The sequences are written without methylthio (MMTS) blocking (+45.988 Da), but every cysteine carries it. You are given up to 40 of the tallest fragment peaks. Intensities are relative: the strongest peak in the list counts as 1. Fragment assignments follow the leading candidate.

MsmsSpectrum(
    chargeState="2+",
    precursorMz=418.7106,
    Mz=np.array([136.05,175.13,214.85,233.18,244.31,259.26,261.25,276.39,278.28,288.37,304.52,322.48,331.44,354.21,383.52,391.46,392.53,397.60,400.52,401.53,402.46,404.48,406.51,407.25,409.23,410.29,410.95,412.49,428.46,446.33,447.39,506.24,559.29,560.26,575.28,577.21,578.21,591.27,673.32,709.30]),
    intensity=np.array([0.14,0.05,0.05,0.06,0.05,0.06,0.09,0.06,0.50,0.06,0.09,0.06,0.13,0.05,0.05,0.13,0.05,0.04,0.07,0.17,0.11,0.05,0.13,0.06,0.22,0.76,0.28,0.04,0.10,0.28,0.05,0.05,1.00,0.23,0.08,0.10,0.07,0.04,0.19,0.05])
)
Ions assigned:
ion	m/z
y2	244.31
b2-17	261.25
b2	278.28
y3	331.44
b3	391.46
b3 13C	392.53
y4	446.33
y4 13C	447.39
b4	506.24
y5	559.29
y5 13C	560.26
b5-18	575.28
y6 or b6-17	673.32
Top candidate: YNIDSPK
Conf.: almost certain
PTMs: none
Molecular formula: C37H57N9O13
Theoretical neutral mass: 835.4076 Da
Explained intensity: 48%
Bond coverage: 4 of 6
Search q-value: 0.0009
Order not fixed by the main ion series: Y1-N2, P6-K7

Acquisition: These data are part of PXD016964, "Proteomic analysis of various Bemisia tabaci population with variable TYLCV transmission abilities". The analysed material came from Bemisia tabaci. Whole-body proteomes of nine laboratory-reared whitefly populations from two cryptic species (MEAM1 and MED) differing in their ability to transmit Tomato yellow leaf curl virus were compared. The aim was to find insect and bacterial symbiont proteins associated with efficient virus transmission, with three biological and three technical replicates per population. The sample: material: whole adult insects; medium: cotton seedlings. Enzyme used for proteolysis: trypsin. Acquisition was done on LTQ Orbitrap Velos. MS2 resolution: low (0.5 m/z tolerance).